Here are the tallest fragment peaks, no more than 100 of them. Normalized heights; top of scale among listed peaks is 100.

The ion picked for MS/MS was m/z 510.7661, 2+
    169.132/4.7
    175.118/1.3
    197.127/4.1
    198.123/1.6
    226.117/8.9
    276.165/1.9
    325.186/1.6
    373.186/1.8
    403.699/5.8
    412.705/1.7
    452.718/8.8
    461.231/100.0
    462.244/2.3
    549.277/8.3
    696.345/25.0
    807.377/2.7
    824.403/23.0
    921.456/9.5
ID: VPQFSWTR - very strong
Mods: none | Elemental formula: C48H69N13O12 | Theoretical neutral mass: 1019.5189 Da | Precursor error: -1.2 ppm | Cleavages seen: 7 of 7 | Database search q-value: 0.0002 | Neutral mass: 1019.518 Da | Stretches of unproven order: none
Fragment ions:
y1	175.118
y2	276.165
y3	462.244
y4	549.277
y5	696.345
y6	824.403
y6^2+	412.705
y7	921.456
y7^2+	461.231
b2	197.127
b3	325.186
y6-NH3	807.377
y6-H2O^2+	403.699
y7-NH3^2+	452.718
a2	169.132
internal PQ-CO	198.123
internal PQ	226.117
internal PQF	373.186

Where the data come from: Species listed for the study: Yarrowia lipolytica and Rhodotorula toruloides. The sample: strain: IFO0880; material: cells; method: label-free data-dependent acquisition, Orbitrap Fusion Lumos. Proteins were cut into peptides with trypsin. Precursors were fragmented using HCD.